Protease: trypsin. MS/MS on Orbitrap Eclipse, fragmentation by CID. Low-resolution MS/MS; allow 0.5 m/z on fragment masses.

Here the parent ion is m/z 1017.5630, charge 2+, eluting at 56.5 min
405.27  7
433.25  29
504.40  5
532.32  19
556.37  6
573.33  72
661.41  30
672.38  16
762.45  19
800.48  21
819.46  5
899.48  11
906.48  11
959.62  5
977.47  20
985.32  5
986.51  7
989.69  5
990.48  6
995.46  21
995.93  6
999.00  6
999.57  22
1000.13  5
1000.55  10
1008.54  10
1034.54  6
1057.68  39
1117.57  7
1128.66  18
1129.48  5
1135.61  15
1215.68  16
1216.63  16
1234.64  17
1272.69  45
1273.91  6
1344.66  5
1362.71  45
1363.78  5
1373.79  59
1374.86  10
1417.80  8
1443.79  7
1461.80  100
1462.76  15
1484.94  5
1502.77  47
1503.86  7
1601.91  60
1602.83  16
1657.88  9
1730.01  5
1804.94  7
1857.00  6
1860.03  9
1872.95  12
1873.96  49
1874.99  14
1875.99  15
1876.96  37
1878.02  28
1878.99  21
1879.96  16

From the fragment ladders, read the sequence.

Charge 2+ and m/z 1017.5630 put the neutral mass of the precursor at 2033.111 Da.

y series | from C-terminus | start H2O + H+ (19.018):
y 573.33: +554.31 = residues left unassigned
y 672.38: +99.05 = V
y 800.48: +128.10 = Q
y 899.48: +99.00 = V
y 1000.55: +101.07 = T
y 1057.68: +57.13 = G
y 1128.66: +70.98 = A
y 1215.68: +87.02 = S
y 1272.69: +57.01 = G
y 1373.79: +101.10 = T
y 1502.77: +128.98 = E
y 1601.91: +99.14 = V
Delta (MH+ - last y): 432.21 = Q with the terminal +304.21

We read the b series from the N-terminus, starting from a proton (1.007):
b1 433.25: +432.24 = Q with the terminal +304.21
b2 532.32: +99.07 = V
b3 661.41: +129.09 = E
b4 762.45: +101.04 = T
b5 819.46: +57.01 = G
b6 906.48: +87.02 = S
b7 977.47: +70.99 = A
b8 1034.54: +57.07 = G
b9 1135.61: +101.07 = T
b10 1234.64: +99.03 = V
b11 1362.71: +128.07 = Q
b12 1461.80: +99.09 = V
b14 1657.88: +196.08 = maybe P + V; order not shown
b16 1860.03: +202.15 = maybe A + M, or D + S, or T + T; order not shown
Difference between MH+ less water and the last b ion: 156.08 = R

These steps get as far as [+304.2071]-QVETGSAGTVQV[196.08 Da][202.15 Da]R, leaving the gaps open.

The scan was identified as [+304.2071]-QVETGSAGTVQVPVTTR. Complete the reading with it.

196.08 = PV (calculated 196.121)
202.15 = TT (calculated 202.095)
The whole peptide comes to 2033.108 Da, against 2033.111 measured.

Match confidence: 99%
Assignments:
- a1, 405.27
- b1, 433.25
- a2, 504.40
- b2, 532.32
- y5-NH3, 556.37
- y5, 573.33
- b3, 661.41
- y6, 672.38
- b4, 762.45
- y7, 800.48
- b5, 819.46
- y8, 899.48
- b6, 906.48
- b7-H2O, 959.62
- b7, 977.47
- y9, 1000.55
- parent-H2O++, 1008.54
- b8, 1034.54
- y10, 1057.68
- b9-H2O, 1117.57
- y11, 1128.66
- y11 isotope, 1129.48
- b9, 1135.61
- y12, 1215.68
- b10-H2O, 1216.63
- b10, 1234.64
- y13, 1272.69
- b11-H2O, 1344.66
- b11, 1362.71
- b11 isotope, 1363.78
- y14, 1373.79
- y14 isotope, 1374.86
- b12-H2O, 1443.79
- b12, 1461.80
- b12 isotope, 1462.76
- y15, 1502.77
- y15 isotope, 1503.86
- y16, 1601.91
- y16 isotope, 1602.83
- b14, 1657.88
- b16, 1860.03